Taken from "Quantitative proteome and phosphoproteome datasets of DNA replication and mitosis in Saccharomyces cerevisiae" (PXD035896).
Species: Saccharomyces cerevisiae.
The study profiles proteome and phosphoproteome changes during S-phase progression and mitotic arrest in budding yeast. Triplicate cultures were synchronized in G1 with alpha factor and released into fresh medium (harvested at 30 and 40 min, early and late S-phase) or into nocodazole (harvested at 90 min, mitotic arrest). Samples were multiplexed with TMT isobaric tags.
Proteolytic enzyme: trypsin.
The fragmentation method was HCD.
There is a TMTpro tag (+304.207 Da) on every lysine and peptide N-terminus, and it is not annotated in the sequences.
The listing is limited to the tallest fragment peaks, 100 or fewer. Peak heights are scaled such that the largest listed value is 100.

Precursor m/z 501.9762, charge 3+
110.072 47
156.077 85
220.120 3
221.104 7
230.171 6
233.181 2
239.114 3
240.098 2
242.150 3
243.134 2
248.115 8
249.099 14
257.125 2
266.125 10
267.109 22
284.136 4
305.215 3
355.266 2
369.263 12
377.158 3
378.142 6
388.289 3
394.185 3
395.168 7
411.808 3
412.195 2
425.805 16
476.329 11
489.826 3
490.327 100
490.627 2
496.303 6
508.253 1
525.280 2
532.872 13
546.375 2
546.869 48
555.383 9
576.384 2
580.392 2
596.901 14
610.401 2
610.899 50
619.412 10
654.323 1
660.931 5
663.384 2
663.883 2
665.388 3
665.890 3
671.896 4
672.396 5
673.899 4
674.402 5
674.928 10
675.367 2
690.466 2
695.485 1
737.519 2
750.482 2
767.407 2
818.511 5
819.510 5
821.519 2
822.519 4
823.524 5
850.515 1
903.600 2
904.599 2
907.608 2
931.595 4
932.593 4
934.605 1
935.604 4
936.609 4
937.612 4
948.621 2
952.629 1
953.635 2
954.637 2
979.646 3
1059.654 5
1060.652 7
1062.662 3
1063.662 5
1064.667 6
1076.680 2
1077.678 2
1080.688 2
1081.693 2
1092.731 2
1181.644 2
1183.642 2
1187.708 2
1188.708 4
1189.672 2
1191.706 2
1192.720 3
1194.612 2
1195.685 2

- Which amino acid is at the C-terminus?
  H (histidine).

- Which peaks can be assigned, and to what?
  110.07 -> Imm-H | 156.08 -> y1+ | 242.15 -> int IQ | 243.13 -> int LE | 257.13 -> int QQ | 266.13 -> y2-H2O+ | 267.11 -> y2-NH3+ | 284.14 -> y2+ | 305.22 -> whole tag | 369.26 -> b1++ | 394.19 -> y3-H2O+ | 395.17 -> y3-NH3+ | 412.20 -> y3+ | 425.81 -> b2++ | 490.33 -> b3++ | 496.30 -> p-NH3+++ | 508.25 -> y4-NH3+ | 525.28 -> y4+ | 546.87 -> b4++ | 610.90 -> b5++ | 654.32 -> y5+ | 674.93 -> b6++ | 737.52 -> b1+ | 767.41 -> y6+ | 979.65 -> b3+ | 1092.73 -> b4+

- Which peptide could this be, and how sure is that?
  KLEIQQH
Estimated confidence: 99%